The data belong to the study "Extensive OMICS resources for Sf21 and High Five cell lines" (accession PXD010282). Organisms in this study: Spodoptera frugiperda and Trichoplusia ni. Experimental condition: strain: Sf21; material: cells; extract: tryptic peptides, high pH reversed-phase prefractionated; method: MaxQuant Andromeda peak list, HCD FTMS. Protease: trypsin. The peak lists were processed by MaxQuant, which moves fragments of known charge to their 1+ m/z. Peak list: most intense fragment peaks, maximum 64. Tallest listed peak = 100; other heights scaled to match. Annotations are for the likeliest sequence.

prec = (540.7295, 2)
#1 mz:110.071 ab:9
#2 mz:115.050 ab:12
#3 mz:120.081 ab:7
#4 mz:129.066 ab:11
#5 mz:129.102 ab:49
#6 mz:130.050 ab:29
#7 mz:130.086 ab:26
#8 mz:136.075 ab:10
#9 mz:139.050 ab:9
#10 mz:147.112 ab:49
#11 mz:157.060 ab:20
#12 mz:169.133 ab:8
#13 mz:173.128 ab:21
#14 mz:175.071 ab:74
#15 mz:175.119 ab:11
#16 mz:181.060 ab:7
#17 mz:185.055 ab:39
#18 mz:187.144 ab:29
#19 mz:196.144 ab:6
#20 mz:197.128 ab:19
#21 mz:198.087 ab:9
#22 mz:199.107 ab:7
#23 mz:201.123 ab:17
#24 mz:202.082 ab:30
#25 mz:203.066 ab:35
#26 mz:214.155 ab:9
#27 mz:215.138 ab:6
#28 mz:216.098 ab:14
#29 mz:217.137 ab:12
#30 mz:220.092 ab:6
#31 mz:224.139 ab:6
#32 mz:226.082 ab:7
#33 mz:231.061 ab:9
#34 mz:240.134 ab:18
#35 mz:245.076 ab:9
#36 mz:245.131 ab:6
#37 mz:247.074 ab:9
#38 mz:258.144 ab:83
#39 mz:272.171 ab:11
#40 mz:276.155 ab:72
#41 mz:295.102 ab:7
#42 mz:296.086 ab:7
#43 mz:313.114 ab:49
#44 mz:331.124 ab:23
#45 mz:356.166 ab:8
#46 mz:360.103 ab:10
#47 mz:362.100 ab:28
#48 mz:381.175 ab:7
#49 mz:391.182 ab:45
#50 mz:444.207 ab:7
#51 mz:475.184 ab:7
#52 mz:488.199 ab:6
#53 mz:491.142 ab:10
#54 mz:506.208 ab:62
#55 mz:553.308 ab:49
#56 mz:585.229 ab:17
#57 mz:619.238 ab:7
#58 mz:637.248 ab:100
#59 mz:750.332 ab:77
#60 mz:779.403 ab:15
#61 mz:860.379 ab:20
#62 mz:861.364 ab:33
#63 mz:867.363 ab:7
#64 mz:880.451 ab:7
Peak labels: 637.248 is y5+, 258.144 is y2-H2O+, 750.332 is y6+, 175.071 is a2+, 276.155 is y2+, 506.208 is y4+, 129.102 is y1-H2O+, 313.114 is b3-H2O+, 147.112 is y1+, 391.182 is y3+, 185.055 is b2-H2O+, 203.066 is b2+, 861.364 is y7-NH3+, 362.100 is int MDD, 130.086 is y1-NH3+, 331.124 is b3+, 860.379 is y7-H2O+, 216.098 is int SQ, 217.137 is int LM-CO, 360.103 is int DDE, 491.142 is int MDDE, 245.076 is int DE, 198.087 is int SQ-H2O, 247.074 is int MD, 231.061 is int DD, 475.184 is int LMDD, 444.207 is b4+, 619.238 is y5-H2O+, 488.199 is y4-H2O+, 245.131 is int LM
Peptide: DSQLMDDEK
Est. probability: 99%
Modified residues: none
Elemental formula: C42H69N11O20S
Theoretical neutral mass: 1079.4441 Da
Cleavages seen: 7 of 8
Neutral mass: 1079.444 Da